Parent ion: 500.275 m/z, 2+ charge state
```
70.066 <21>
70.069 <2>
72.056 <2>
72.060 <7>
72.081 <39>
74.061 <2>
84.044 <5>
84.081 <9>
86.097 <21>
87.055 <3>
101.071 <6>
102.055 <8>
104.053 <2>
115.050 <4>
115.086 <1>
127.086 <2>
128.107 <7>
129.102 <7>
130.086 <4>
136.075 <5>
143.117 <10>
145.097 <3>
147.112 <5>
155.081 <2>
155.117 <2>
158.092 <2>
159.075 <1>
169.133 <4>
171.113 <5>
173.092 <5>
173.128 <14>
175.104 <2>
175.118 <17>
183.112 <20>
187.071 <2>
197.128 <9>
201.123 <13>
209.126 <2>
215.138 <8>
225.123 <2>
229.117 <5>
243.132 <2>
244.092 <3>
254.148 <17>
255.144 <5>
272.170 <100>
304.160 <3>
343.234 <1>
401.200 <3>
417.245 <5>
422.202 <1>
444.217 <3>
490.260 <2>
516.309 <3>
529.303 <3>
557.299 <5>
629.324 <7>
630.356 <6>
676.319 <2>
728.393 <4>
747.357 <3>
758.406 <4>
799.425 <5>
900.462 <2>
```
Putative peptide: VTAVEIDPR (0.99)
PTMs: none | Monoisotopic mass: 998.5397 Da | Backbone bonds with an ion: 4 of 8 | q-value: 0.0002 | Protein match: Ribosomal RNA small subunit methyltransferase A (rsmA, A0A0K2G7J8) | Species: Nitrospira moscoviensis | Neutral mass: 998.535 Da
Fragment assignments: 272.170 (y2) | 72.081 (Imm-V) | 70.066 (Imm-P) | 86.097 (Imm-L/I) | 183.112 (b2-H2O) | 175.118 (y1) | 254.148 (b3-H2O) | 173.128 (a2) | 201.123 (b2) | 143.117 (internal AV-CO) | 102.055 (Imm-E) | 215.138 (internal EI-CO) | 629.324 (y5) | 799.425 (y7) | 255.144 (y2-NH3) | 171.113 (internal AV) | 229.117 (internal VE) | 84.044 (Imm-E-H2O) | 173.092 (internal TA) | 145.097 (internal TA-CO) | 401.200 (internal TAVE) | 74.061 (Imm-T) | 225.123 (internal EI-H2O) | 243.132 (internal EI) | 158.092 (y1-NH3) | 155.081 (internal TA-H2O)

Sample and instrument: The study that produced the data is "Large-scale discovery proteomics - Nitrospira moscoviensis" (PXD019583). Biological source: Nitrospira moscoviensis. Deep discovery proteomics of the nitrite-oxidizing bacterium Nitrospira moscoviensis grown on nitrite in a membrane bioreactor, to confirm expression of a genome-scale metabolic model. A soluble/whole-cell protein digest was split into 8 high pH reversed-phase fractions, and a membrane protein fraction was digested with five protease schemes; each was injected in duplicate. Conditions of this sample: run type: fraction series; strain: M-1; genome: NZ_CP011801.1; material: cells; medium: NOB mineral salts medium with nitrite; setting: membrane bioreactor, steady state; extract: soluble protein fraction, high pH reversed-phase fractionated; fraction: high pH fraction 2. Protein cleavage by trypsin. Mass spectrometer: Q Exactive.